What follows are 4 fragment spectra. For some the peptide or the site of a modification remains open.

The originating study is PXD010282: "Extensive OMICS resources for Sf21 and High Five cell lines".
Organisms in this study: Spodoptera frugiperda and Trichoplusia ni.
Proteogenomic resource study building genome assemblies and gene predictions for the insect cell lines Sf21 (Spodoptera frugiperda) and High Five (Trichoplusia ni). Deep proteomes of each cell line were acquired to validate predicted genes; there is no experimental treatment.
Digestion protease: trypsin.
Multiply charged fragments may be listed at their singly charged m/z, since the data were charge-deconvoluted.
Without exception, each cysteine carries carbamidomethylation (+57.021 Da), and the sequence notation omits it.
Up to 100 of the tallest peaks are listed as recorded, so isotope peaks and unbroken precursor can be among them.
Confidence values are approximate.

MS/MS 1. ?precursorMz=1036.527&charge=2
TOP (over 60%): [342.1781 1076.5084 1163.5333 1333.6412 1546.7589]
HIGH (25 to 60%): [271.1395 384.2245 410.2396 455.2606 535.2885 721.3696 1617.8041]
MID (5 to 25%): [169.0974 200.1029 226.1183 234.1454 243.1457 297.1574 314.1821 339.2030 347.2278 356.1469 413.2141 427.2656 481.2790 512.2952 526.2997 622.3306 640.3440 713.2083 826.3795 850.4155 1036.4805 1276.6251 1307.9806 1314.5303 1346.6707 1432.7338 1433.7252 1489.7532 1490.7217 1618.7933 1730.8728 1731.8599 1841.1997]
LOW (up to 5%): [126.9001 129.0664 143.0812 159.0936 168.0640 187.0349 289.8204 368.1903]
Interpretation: AGAAALAGGVGLSPEEWGMLSK - 0.99
Mods: none
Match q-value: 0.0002
Stretches of unproven order: A1-G2, P14-E15, G18-M19, S21-K22
Fragment assignments: b2 (129.0664); int AA (143.0812); imm. W (159.0936); b3 (200.1029); y2 (234.1454); a4 (243.1457); b4 (271.1395); a5 (314.1821); b5 (342.1781); y3 (347.2278); int PEE (356.1469); a6 (427.2656); b6 (455.2606); b7 (526.2997); y5 (535.2885); b9-18 (622.3306); b9 (640.3440); y6 (721.3696); y7 (850.4155); y9 (1076.5084); y10 (1163.5333); y11 (1276.6251); y12 (1333.6412); y13 (1432.7338); y13 M+1 (1433.7252); y14 (1489.7532); y15 (1546.7589); y16 (1617.8041); y17 (1730.8728)

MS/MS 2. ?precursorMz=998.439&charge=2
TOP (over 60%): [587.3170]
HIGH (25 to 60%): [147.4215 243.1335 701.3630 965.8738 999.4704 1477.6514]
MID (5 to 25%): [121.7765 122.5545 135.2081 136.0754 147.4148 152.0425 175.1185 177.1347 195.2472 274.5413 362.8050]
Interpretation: LEYNDGGADSCINPSEVR - 0.60
Fragment assignments: imm. Y (136.0754); y1 (175.1185); b2 (243.1335); y5 (587.3170); y6 (701.3630)

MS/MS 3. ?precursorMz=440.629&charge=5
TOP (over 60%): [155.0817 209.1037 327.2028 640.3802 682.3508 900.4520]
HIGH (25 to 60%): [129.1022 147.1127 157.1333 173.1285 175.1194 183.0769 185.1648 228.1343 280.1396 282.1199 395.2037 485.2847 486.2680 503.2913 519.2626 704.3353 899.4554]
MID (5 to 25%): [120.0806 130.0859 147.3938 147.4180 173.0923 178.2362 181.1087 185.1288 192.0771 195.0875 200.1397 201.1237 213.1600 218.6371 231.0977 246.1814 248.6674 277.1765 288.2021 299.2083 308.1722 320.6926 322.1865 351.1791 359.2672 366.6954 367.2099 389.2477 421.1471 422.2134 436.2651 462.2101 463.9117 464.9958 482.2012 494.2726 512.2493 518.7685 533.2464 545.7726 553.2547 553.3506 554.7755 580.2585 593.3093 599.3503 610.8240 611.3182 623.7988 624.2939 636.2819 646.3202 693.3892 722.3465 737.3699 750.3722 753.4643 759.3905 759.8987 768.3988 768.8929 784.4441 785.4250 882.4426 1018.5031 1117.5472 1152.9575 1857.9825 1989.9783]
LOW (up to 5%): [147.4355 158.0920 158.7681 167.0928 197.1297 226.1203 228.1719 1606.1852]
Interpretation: EAAAHAIEATHNTEISGHIVK - 0.90
Mods: none
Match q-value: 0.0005
Stretches of unproven order: E1-I7, E8-E14
Fragment assignments: y1-18 (129.1022); y1-17 (130.0859); y1 (147.1127); a2 (173.0923); b2-18 (183.0769); y2-18 (228.1719); y2 (246.1814); y4(2+) (248.6674); y5(2+) (277.1765); y6(2+) (320.6926); y3 (359.2672); b5-18 (462.2101); b6-18 (533.2464); y5 (553.3506); y6 (640.3802); y7 (753.4643); y14-18(2+) (759.3905); y14-18(2+) M+1 (759.8987); y14(2+) (768.3988); b20-17(2+) (1018.5031)

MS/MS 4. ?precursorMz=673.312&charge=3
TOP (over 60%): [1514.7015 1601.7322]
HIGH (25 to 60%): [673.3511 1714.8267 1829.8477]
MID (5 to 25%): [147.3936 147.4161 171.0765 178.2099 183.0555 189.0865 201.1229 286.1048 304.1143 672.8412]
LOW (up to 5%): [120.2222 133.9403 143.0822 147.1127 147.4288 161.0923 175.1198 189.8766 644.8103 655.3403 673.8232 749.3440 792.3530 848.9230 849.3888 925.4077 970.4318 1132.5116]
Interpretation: STDISPERSPENTWNER - 0.90
Mods: none
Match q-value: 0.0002
Stretches of unproven order: S1-T2, P6-E7, S9-E16
Fragment assignments: a2 (161.0923); b2-18 (171.0765); y1 (175.1198); b2 (189.0865); int IS (201.1229); b3-18 (286.1048); b3 (304.1143); y10(2+) (644.8103); y12-17(2+) (749.3440); b14-17(2+) (792.3530); b15-17(2+) (849.3888); y9 (1132.5116); y12 (1514.7015); y13 (1601.7322); y14 (1714.8267); y15 (1829.8477)